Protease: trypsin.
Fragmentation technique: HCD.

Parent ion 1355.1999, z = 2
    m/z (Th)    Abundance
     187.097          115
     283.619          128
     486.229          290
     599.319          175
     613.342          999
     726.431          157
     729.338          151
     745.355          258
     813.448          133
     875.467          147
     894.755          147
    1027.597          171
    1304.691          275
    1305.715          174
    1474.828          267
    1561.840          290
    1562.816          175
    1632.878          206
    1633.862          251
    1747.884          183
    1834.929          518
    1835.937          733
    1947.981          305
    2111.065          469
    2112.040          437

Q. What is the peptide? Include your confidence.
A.
1) INTGNVYISDASGLNYTLSLPNNIR (99%)

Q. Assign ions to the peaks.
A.
613.342 → y5
1835.937 → y17 iso1
1834.929 → y17
2111.065 → y19
1947.981 → y18
1561.840 → y14
1304.691 → y11
1474.828 → y13
745.355 → b7-NH3
1632.878 → y15
1747.884 → y16
599.319 → b6
1027.597 → y9
726.431 → y6
875.467 → b8
813.448 → y7

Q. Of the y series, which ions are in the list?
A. y5, y6, y7, y9, y11, y13, y14, y15, y16, y17, y18 and y19.

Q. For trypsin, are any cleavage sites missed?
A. No.

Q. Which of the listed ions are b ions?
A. b6 and b8.

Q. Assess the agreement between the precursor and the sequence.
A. The calculated m/z comes out at 1355.1958, for an error of +3.1 ppm.